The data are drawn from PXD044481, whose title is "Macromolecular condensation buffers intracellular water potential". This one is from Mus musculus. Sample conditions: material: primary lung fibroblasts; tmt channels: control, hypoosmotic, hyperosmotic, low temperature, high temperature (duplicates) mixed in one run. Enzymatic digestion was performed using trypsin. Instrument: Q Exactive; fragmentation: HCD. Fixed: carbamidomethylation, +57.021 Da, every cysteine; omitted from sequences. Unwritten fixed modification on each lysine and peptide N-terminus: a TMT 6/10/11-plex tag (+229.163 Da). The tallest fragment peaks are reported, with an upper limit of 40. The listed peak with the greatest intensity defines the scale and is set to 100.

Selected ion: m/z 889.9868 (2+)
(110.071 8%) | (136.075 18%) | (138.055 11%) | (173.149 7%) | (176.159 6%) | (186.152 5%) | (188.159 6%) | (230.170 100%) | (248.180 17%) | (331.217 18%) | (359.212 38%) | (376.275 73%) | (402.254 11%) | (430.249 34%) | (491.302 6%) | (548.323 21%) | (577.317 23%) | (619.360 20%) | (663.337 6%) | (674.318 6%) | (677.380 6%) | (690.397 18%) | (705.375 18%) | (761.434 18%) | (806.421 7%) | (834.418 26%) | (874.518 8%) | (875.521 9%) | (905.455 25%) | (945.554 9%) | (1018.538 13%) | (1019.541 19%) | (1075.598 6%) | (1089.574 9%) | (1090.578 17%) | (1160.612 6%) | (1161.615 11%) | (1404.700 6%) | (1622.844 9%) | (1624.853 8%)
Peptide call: EAFQEALAAAGDK
P(correct): 99%
Modified residues: only the fixed ones
Calculated mass: 1777.9616 Da
Precursor error: -1.4 ppm
Explained intensity: 74%
Species: Mus musculus
Matched peaks: [(230.170, "whole tag"), (331.217, "a1"), (359.212, "b1"), (376.275, "y1"), (402.254, "a2"), (430.249, "b2"), (491.302, "y2"), (548.323, "y3"), (577.317, "b3"), (619.360, "y4"), (677.380, "a4"), (690.397, "y5"), (705.375, "b4"), (761.434, "y6"), (806.421, "a5"), (834.418, "b5"), (874.518, "y7"), (905.455, "b6"), (945.554, "y8"), (1018.538, "b7"), (1089.574, "b8"), (1160.612, "b9")]